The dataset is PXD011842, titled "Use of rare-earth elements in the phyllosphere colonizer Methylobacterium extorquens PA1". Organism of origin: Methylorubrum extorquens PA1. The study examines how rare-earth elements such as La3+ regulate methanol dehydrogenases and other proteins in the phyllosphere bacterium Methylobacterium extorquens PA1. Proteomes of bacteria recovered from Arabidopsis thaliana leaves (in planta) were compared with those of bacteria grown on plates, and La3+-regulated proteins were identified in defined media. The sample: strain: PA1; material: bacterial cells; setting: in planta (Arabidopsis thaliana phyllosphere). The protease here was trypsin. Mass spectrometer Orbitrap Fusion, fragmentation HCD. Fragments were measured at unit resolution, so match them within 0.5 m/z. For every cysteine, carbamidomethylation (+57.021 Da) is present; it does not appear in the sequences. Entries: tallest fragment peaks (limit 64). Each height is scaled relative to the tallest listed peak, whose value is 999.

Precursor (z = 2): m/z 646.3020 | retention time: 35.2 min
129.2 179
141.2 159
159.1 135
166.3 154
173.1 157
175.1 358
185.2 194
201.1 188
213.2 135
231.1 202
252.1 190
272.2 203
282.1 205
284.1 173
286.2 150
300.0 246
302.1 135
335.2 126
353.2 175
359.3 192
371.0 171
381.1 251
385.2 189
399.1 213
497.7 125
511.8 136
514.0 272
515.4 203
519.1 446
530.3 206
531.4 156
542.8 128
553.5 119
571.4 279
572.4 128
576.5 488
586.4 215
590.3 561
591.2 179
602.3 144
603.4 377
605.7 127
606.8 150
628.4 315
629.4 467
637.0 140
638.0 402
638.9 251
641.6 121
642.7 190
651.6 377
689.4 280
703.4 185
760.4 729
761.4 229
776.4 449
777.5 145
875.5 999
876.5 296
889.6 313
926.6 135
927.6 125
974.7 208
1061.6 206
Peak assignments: 175.1 is y1, 272.2 is y2, 359.3 is y3, 519.1 is y4, 590.3 is y5, 703.4 is y6, 760.4 is y7, 875.5 is y8, 974.7 is y9, 1061.6 is y10, 231.1 is b2, 213.2 is b2-H2O, 399.1 is b4-H2O, 591.2 is y5 iso1, 761.4 is y7 iso1, 876.5 is y8 iso1
Interpretation: ETSVDGLACSPR - 0.99
PTMs: only the fixed ones
Molecular formula: C51H86N16O21S
Calculated monoisotopic mass: 1290.5874 Da
Intensity explained: 35%
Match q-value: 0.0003